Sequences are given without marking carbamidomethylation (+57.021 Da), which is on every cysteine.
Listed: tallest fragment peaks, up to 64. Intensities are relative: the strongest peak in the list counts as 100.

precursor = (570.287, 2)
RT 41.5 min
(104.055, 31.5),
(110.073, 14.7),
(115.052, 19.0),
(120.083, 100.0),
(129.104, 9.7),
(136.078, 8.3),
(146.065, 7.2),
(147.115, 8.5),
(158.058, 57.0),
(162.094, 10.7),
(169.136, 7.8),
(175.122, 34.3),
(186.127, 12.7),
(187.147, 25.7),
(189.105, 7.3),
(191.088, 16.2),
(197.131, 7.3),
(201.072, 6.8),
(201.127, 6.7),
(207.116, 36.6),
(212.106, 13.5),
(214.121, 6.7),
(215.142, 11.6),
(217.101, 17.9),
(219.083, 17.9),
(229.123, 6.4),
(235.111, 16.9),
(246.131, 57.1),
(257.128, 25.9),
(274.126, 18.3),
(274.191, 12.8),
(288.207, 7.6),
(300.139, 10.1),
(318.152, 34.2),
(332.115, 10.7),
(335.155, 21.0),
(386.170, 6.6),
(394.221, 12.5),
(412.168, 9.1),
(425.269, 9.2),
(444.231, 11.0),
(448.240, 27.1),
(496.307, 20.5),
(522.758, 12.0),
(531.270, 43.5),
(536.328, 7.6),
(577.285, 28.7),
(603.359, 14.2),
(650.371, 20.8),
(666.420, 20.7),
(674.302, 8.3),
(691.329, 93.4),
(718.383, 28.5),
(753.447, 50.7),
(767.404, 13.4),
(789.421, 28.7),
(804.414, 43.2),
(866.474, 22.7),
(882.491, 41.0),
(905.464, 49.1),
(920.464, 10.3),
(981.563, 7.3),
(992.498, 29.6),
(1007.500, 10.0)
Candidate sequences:
  FSTLNEICR	0.99
Modified residues: only the fixed ones
Share of listed intensity explained: 39%
Precursor neutral mass: 1138.559 Da
Peak annotations: imm. F (120.083); y1 (175.122); a2 (207.116); b2-18 (217.101); b2 (235.111); b3-18 (318.152); y2 (335.155); y7-18^2 (444.231); y3 (448.240); y4 (577.285); y5-17 (674.302); y5 (691.329); y6 (804.414); y7 (905.464); y8 (992.498)

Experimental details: Sample conditions: material: bacterial cells; medium: meat simulation medium; time: exponential growth phase. Proteolytic enzyme: trypsin. The measurements used Q Exactive HF-X as the mass spectrometer and HCD for fragmentation.